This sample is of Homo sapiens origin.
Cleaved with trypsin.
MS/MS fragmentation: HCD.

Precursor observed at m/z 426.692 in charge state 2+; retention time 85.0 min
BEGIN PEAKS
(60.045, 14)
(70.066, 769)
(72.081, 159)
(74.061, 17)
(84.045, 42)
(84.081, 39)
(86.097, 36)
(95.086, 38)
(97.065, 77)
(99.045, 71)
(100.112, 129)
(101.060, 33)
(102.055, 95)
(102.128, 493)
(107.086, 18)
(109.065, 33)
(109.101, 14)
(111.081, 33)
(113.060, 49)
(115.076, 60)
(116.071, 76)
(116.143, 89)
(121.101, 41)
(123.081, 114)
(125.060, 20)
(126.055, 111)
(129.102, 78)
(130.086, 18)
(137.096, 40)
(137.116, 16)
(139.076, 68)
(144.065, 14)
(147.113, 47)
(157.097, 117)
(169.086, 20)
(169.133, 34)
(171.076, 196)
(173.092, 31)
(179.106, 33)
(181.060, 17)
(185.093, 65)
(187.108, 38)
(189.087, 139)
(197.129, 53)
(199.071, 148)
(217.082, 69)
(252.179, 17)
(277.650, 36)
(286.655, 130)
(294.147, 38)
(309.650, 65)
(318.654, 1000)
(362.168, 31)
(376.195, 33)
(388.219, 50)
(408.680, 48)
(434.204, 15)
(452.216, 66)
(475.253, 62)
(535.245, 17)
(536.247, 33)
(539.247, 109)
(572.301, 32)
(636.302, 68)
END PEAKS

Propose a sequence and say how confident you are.
- ESPSGTM[Oxidation]K - 99%

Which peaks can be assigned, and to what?
60.045: S immonium, 70.066: P immonium, 74.061: T immonium, 84.045: E-H2O immonium, 84.081: K-NH3 immonium, 102.055: a1+, 129.102: y1-H2O+, 130.086: y1-NH3+, 147.113: y1+, 157.097: internal SP-CO, 185.093: internal SP, 189.087: a2+, 199.071: b2-H2O+, 217.082: b2+, 286.655: y6-CH4SO++, 294.147: y2+, 309.650: y6-H2O++, 318.654: y6++, 362.168: y7++, 388.219: y4-CH4SO+, 434.204: y4-H2O+, 452.216: y4+, 475.253: y5-CH4SO+, 539.247: y5+, 572.301: y6-CH4SO+, 636.302: y6+

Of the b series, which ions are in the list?
b2.